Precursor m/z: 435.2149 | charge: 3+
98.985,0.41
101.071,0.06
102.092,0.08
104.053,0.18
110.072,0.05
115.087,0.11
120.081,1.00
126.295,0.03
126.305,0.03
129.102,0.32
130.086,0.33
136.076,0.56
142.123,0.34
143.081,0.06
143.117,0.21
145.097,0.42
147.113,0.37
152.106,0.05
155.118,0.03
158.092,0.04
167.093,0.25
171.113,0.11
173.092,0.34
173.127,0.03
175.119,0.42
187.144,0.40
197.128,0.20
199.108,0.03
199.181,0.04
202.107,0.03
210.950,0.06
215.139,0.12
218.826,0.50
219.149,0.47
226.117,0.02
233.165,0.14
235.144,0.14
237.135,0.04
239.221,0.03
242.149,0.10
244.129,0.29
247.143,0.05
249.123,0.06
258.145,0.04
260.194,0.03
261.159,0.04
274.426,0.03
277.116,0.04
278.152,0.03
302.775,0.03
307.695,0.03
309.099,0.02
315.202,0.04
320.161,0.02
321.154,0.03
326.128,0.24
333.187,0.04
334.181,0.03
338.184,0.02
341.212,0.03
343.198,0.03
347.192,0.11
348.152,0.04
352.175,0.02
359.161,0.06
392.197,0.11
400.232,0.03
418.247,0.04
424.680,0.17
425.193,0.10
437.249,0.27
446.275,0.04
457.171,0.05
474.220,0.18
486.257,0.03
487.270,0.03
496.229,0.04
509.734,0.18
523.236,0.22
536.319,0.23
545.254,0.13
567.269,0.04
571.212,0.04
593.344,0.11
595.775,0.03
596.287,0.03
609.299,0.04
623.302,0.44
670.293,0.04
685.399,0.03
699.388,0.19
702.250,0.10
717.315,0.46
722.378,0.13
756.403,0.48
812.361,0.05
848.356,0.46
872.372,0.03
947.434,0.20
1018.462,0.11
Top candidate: ITAAVMH(+57.02)MGGMK (very likely)
Modifications: carbamidomethylation on H7
Calculated mass: 1302.6247 Da
Mass error: -1.4 ppm
Explained intensity: 34%
Backbone bonds with an ion: 10 of 11
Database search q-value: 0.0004
Residues whose order the peaks leave open: none
Ion assignments: 848.356 = y7, 717.315 = y6, 187.144 = a2, 147.113 = y1, 130.086 = y1-NH3, 129.102 = y1-H2O, 244.129 = int(TAA), 523.236 = y5, 197.128 = b2-H2O, 947.434 = y8, 104.053 = immonium M, 509.734 = y9++, 474.220 = y8++, 424.680 = y7++, 545.254 = y10++, 215.139 = b2, 1018.462 = y9, 392.197 = y4, 425.193 = int(VMH(+57.02)), 242.149 = int(AAV), 359.161 = y6++, 457.171 = int(MH(+57.02)M), 110.072 = immonium H, 343.198 = int(TAAV), 278.152 = y2, 595.775 = y11++, 226.117 = int(TAA-H2O)

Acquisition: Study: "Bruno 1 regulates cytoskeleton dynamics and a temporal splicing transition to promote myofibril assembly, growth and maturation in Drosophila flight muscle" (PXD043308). Taxonomy: Drosophila melanogaster. Conditions of this sample: material: flight muscle. For digestion, trypsin was used. Fragmentation by HCD; spectra measured on Q Exactive HF.